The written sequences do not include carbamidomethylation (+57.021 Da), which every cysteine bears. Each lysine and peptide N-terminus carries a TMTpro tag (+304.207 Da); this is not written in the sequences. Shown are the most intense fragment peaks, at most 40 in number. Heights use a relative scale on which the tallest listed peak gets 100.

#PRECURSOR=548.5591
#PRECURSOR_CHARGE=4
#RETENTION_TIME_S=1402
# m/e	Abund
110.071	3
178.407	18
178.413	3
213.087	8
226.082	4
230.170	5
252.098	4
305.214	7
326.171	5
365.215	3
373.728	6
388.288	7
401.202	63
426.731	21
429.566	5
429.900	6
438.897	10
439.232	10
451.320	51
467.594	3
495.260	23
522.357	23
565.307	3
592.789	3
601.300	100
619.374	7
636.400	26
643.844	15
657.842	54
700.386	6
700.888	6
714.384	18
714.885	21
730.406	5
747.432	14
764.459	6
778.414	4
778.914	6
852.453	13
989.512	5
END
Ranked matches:
1. FREDHPDLIQNAK (0.99)
Mods: only the fixed ones; Formula: C85[13C]14H157N23[15N]4O28; Bonds covered: 8 of 12; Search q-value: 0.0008; Precursor neutral mass: 2190.207 Da; Residues the ladder does not order: F1-D4, P6-D7
Assignments: 110.07 H immonium; 213.09 internal PD; 305.21 tag ion; 326.17 internal PDL; 401.20 b7+++; 426.73 b4++; 438.90 b8+++; 439.23 b8+++ isotope; 451.32 y1; 495.26 b5++; 522.36 y2; 592.79 b7-NH3++; 601.30 b7++; 619.37 y3-NH3; 636.40 y3; 657.84 b8++; 714.38 b9++; 714.89 b9++ isotope; 747.43 y4-NH3; 764.46 y4; 778.41 b10++; 778.91 b10++ isotope; 852.45 b4; 989.51 b5

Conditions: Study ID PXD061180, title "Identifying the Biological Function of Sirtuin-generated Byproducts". Sample from Homo sapiens. Sample conditions: strain: HCT116; material: cell lysate; extract: soluble fraction after 48-58 °C heat gradient; multiplexed treatments: water control, O-acetyl-ADP-ribose, ADP-ribose, nicotinamide, NAD, AMP (1 mM each). Protease for the digest: trypsin. Fragmentation: HCD; instrument: Orbitrap Fusion Lumos.